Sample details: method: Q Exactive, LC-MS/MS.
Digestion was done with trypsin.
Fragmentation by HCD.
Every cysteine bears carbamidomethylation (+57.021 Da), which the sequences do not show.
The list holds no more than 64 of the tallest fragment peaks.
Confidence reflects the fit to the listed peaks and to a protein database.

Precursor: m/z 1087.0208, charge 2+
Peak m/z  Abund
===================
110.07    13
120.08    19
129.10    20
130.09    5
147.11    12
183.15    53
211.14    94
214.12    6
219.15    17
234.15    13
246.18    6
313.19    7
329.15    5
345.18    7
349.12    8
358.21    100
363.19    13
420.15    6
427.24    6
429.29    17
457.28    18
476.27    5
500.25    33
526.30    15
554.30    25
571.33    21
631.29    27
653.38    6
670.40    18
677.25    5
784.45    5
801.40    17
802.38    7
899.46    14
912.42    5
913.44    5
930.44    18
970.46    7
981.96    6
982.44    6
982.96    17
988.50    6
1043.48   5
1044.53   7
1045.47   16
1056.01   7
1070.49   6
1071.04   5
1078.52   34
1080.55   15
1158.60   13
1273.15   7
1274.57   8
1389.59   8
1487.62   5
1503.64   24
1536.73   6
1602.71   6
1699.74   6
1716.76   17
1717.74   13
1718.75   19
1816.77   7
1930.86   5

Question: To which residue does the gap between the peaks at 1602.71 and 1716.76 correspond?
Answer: Subtraction gives 114.05, which matches the residue mass of asparagine (N) (114.04).

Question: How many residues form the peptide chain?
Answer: 19 residues long.

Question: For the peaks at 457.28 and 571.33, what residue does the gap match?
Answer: Gap: 114.05 | Match: asparagine (N) | Residue mass: 114.04

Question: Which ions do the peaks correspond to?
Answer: 147.11 -> y1, 234.15 -> y2, 363.19 -> y3, 500.25 -> y4, 631.29 -> y5, 801.40 -> y7, 930.44 -> y8, 1045.47 -> y9, 1274.57 -> y11, 1389.59 -> y12, 1503.64 -> y13, 1602.71 -> y14, 1716.76 -> y15, 981.96 -> y17(2+), 211.14 -> b2, 358.21 -> b3, 457.28 -> b4, 571.33 -> b5, 670.40 -> b6, 899.46 -> b8, 970.46 -> b17(2+), 129.10 -> y1-H2O, 130.09 -> y1-NH3, 345.18 -> y3-H2O, 912.42 -> y8-H2O, 1699.74 -> y15-NH3, 554.30 -> b5-NH3, 653.38 -> b6-NH3, 183.15 -> a2, 429.29 -> a4, 1078.52 -> prec-NH3(2+), 214.12 -> internal VN, 313.19 -> internal VNV, 329.15 -> internal VND, 110.07 -> imm(H), 120.08 -> imm(F)

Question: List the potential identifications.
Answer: PLFVNVNDQTN[Deamidated]EGIMHESK, fairly high, 95%

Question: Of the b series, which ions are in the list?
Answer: b2, b3, b4, b5, b6, b8 and b17.